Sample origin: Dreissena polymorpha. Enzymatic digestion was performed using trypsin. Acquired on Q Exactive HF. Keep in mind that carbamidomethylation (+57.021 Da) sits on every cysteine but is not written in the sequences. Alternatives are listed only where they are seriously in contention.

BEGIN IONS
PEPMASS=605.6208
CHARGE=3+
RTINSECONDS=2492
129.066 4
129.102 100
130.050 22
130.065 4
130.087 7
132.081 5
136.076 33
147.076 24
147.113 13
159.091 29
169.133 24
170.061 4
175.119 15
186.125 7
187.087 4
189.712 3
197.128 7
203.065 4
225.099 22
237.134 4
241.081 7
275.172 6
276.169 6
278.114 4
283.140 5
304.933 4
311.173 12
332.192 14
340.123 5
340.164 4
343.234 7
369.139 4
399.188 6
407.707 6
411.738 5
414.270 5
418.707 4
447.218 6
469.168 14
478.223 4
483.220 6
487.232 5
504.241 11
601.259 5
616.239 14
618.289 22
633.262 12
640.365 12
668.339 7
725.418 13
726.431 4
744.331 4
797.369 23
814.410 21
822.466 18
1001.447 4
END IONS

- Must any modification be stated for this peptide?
  Yes, the peptide has deamidation on N13.

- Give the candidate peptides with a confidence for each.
  HSDEFKAWPVNGN[Deamidated]GKQ (prob. 98%)

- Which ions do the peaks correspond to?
  y1-H2O 129.066, y1-NH3 130.050, y1 147.076, imm. W 159.091, int PV-CO 169.133, int GK 186.125, int PV 197.128, int SD 203.065, b2 225.099, y2 275.172, int FK 276.169, int PVN 311.173, y3 332.192, b3 340.123, b7-H2O²⁺ 399.188, y8²⁺ 407.707, y4 447.218, b4 469.168, int PVNGN[Deamidated] 483.220, y5 504.241, y6-NH3 601.259, b5 616.239, y6 618.289, b6 744.331, b7-H2O 797.369, y8 814.410, b8 1001.447

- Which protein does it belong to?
  glutathione transferase (DPMN_049577, A0A9D4CEL0), residues 358 to 373 (shared; other genes: 1).

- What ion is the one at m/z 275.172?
  What appears at m/z 275.172 is y2, namely the last 2 residues (KQ), charge 1+.